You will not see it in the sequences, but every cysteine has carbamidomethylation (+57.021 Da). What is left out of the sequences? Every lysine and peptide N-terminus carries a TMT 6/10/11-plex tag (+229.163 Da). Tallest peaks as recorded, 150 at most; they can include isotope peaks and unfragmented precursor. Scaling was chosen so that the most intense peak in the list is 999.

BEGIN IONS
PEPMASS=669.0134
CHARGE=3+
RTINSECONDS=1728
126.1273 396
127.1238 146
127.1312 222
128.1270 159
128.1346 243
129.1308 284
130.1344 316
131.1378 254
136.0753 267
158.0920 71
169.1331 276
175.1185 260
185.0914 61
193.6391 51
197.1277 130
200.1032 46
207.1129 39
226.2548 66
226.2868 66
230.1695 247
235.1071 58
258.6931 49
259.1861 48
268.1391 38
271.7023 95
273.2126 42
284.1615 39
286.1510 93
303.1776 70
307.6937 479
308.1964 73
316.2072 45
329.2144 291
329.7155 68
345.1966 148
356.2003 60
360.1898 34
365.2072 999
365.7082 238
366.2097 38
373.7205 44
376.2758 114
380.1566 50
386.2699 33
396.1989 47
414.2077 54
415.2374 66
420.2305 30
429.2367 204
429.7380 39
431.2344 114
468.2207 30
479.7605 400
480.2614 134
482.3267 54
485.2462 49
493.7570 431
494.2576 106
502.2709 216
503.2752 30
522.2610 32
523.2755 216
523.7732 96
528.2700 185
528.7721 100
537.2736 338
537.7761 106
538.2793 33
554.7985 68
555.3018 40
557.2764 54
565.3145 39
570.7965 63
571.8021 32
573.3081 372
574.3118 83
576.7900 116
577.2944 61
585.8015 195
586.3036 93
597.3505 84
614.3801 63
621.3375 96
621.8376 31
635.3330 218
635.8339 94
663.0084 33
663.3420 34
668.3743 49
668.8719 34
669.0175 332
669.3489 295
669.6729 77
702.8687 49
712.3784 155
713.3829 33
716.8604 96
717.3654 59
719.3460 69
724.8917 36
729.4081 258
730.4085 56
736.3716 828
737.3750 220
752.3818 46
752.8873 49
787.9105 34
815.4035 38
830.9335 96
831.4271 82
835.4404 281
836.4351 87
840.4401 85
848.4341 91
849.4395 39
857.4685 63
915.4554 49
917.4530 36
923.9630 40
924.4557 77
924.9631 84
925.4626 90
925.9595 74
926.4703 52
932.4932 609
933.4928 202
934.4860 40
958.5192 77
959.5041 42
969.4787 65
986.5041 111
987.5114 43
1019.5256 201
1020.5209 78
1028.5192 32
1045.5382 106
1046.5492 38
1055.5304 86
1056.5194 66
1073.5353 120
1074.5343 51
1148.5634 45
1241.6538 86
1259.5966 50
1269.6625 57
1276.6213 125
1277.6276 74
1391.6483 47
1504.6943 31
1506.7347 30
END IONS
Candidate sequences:
  RLDDQESPVYAAQQR (99%)
Modifications: only the fixed ones
Molecular formula: C82[13C]4H138N25[15N]O29
Matched intensity: 77%
Bonds covered: 13 of 14
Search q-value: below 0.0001
Source protein: Paired amphipathic helix protein Sin3a (SIN3A, Q96ST3)
Protein positions: 4-18
Taxon: Homo sapiens
Order not fixed by the main ion series: L2-D3
Fragment assignments: 175.1185: y1 | 303.1776: y2 | 431.2344: y3 | 502.2709: y4 | 573.3081: y5 | 736.3716: y6 | 835.4404: y7 | 932.4932: y8 | 1019.5256: y9 | 1148.5634: y10 | 1276.6213: y11 | 1391.6483: y12 | 386.2699: b1 | 193.6391: b1²⁺ | 614.3801: b3 | 307.6937: b3²⁺ | 729.4081: b4 | 365.2072: b4²⁺ | 857.4685: b5 | 429.2367: b5²⁺ | 986.5041: b6 | 493.7570: b6²⁺ | 1073.5353: b7 | 537.2736: b7²⁺ | 585.8015: b8²⁺ | 1269.6625: b9 | 635.3330: b9²⁺ | 716.8604: b10²⁺ | 752.3818: b11²⁺ | 158.0920: y1-NH3 | 286.1510: y2-NH3 | 414.2077: y3-NH3 | 485.2462: y4-NH3 | 719.3460: y6-NH3 | 1259.5966: y11-NH3 | 482.3267: b2-NH3 | 597.3505: b3-NH3 | 712.3784: b4-NH3 | 356.2003: b4-H2O²⁺ | 840.4401: b5-NH3 | 420.2305: b5-H2O²⁺ | 969.4787: b6-NH3 | 1055.5304: b7-H2O | 1056.5194: b7-NH3 | 528.2700: b7-H2O²⁺ | 576.7900: b8-H2O²⁺ | 1045.5382: a7 | 663.0084: parent-H2O³⁺ | 669.0175: parent³⁺ | 169.1331: int. PV-CO | 185.0914: int. SP | 197.1277: int. PV | 200.1032: int. AQ | 207.1129: int. YA-CO | 235.1071: int. YA | 284.1615: int. SPV | 360.1898: int. PVY | 136.0753: immonium Y | 230.1695: whole tag | 126.1273: tag reporter | 127.1238: tag reporter | 127.1312: tag reporter | 128.1270: tag reporter | 128.1346: tag reporter | 129.1308: tag reporter | 130.1344: tag reporter | 131.1378: tag reporter | 308.1964: b3²⁺ 13C | 365.7082: b4²⁺ 13C | 366.2097: b4²⁺ 13C2 | 429.7380: b5²⁺ 13C | 494.2576: b6²⁺ 13C | 503.2752: y4 13C | 528.7721: b7-H2O²⁺ 13C | 537.7761: b7²⁺ 13C | 538.2793: b7²⁺ 13C2 | 574.3118: y5 13C | 577.2944: b8-H2O²⁺ 13C | 586.3036: b8²⁺ 13C | 635.8339: b9²⁺ 13C | 663.3420: parent-H2O³⁺ 13C | 669.3489: parent³⁺ 13C | 713.3829: b4-NH3 13C | 717.3654: b10²⁺ 13C | 730.4085: b4 13C | 737.3750: y6 13C | 752.8873: b11²⁺ 13C | 933.4928: y8 13C | 987.5114: b6 13C | 1020.5209: y9 13C | 1046.5492: a7 13C | 1074.5343: b7 13C | 1277.6276: y11 13C

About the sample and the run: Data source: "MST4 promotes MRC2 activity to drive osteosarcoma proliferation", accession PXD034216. Sample organism: Homo sapiens. Digestion of the proteins employed trypsin. Fragmentation by HCD; spectra measured on Orbitrap Fusion.